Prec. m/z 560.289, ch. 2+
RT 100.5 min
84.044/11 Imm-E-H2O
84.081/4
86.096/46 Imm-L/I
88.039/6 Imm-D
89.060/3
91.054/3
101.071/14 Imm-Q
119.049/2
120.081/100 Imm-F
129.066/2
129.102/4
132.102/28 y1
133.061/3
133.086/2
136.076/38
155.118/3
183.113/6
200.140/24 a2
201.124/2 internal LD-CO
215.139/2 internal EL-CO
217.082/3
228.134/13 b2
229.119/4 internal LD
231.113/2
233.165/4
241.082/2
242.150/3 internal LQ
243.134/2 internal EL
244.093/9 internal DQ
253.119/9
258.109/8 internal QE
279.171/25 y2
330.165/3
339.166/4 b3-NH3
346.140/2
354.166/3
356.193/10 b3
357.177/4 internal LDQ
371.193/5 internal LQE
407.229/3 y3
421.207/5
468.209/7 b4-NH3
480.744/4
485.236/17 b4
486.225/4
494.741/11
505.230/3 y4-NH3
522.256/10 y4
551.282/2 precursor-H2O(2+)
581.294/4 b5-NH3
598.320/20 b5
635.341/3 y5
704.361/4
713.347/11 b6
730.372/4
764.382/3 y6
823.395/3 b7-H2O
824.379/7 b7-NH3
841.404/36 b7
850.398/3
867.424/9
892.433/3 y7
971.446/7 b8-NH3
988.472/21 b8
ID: NLQELDQFL
ID confidence: near certain, 99%
Other contenders: none found
Formula: C50H78N12O17; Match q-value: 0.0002; Species: Homo sapiens; Neutral mass: 1118.563 Da

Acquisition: The sample under study is from Homo sapiens. Experimental condition: run type: fraction series; strain: SK-N-MC expressing HLA-A*02:01; material: cells; health: Ewing sarcoma; treatment: interferon gamma; dose: 100 IU/mL; time: 24 h; extract: HLA class I peptides (bb7.2 immunoprecipitation); fraction: 4. Enzyme: none (no digestion step). Fragmentation by HCD; spectra measured on Orbitrap Fusion.